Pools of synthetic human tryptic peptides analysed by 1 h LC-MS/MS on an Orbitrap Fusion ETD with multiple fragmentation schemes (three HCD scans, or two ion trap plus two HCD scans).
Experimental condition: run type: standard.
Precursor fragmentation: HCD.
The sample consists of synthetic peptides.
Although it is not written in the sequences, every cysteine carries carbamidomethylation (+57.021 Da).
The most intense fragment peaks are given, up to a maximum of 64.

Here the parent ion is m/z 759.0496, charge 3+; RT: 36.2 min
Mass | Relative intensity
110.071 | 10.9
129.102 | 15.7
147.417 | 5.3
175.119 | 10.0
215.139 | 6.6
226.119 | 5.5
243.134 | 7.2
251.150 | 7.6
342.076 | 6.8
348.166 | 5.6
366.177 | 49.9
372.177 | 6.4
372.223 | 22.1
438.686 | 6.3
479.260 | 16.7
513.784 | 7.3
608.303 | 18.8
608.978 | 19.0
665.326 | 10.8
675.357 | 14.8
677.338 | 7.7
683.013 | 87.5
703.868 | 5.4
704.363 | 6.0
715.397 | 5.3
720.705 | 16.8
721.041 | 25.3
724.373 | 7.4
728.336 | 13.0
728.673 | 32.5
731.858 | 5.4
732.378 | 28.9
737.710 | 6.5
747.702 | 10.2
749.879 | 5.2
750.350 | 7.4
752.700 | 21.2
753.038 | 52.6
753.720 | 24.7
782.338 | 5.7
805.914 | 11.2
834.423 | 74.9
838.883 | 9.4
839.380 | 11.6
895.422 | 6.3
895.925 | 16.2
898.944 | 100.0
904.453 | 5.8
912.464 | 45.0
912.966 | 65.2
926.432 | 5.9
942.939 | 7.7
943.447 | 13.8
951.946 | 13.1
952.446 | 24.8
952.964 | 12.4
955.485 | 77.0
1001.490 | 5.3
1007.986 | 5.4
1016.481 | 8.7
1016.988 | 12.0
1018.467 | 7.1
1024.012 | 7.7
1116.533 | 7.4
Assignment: DLHLEGFGGPPEPSRHFQVR (confidence 99%)
Molecular formula: C102H151N31O29
Mass error: -1.1 ppm
Intensity explained: 52%
Backbone bonds with an ion: 12 of 19
Observed mass: 2274.127 Da
Residues whose order the peaks leave open: P10-E12, P13-Q18
Annotation: y16^2+ = 898.944, y18^3+ = 683.013, y17^2+ = 955.485, y15^2+ = 834.423, b3 = 366.177, y13^2+ = 732.378, y19^3+ isotope = 721.041, b5 = 608.303, y19^3+ = 720.705, b4 = 479.260, y11^2+ = 675.357, y14^2+ = 805.914, Imm-H = 110.071, b6 = 665.326, y1 = 175.119, y18^2+ = 1024.012, internal-LH = 251.150, y8^2+ = 513.784, internal-LE = 243.134, internal-LE-CO = 215.139, b9 = 926.432, b3-H2O = 348.166, y12^2+ = 703.868, b18^2+ = 1001.490